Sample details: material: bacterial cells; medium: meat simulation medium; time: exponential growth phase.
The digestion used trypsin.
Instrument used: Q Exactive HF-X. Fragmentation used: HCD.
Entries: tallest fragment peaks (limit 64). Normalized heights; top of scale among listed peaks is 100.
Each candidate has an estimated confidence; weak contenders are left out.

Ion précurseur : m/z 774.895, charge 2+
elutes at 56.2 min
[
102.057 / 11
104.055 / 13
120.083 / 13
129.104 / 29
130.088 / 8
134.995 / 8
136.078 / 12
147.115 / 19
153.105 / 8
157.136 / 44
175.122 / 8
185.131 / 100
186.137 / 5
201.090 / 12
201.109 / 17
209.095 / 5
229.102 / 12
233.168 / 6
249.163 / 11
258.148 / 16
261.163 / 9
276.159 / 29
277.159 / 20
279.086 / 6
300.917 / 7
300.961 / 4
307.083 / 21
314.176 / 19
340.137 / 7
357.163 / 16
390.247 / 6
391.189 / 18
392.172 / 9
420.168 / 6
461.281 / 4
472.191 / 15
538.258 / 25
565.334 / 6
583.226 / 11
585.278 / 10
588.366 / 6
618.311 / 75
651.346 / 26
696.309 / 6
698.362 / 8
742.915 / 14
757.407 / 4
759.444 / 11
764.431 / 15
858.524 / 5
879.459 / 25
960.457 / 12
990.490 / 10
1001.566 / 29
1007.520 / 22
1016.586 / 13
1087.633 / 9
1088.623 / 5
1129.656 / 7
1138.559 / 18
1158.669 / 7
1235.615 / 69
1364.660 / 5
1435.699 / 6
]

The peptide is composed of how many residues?
13 residues.

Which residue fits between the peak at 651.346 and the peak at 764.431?
The spacing comes out at 113.085. That corresponds to leucine or isoleucine (L/I), residue mass 113.084.

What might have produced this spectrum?
IAEPMQDILFDEK [almost certain, 99%]

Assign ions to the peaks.
102.057 -> imm(E), 104.055 -> imm(M), 120.083 -> imm(F), 129.104 -> y1-H2O+, 130.088 -> y1-NH3+, 147.115 -> y1+, 157.136 -> a2+, 185.131 -> b2+, 186.137 -> b2+ M+1, 201.090 -> AE internal, 201.109 -> PM-CO internal, 229.102 -> PM internal, 233.168 -> LF-CO internal, 258.148 -> y2-H2O+, 261.163 -> LF internal, 276.159 -> y2+, 314.176 -> b3+, 357.163 -> PMQ internal, 391.189 -> y3+, 472.191 -> PMQD internal, 538.258 -> y4+, 585.278 -> PMQDI internal, 618.311 -> y10++, 651.346 -> y5+, 698.362 -> PMQDIL internal, 764.431 -> y6+, 879.459 -> y7+, 990.490 -> y8-NH3+, 1007.520 -> y8+, 1138.559 -> y9+, 1235.615 -> y10+, 1364.660 -> y11+, 1435.699 -> y12+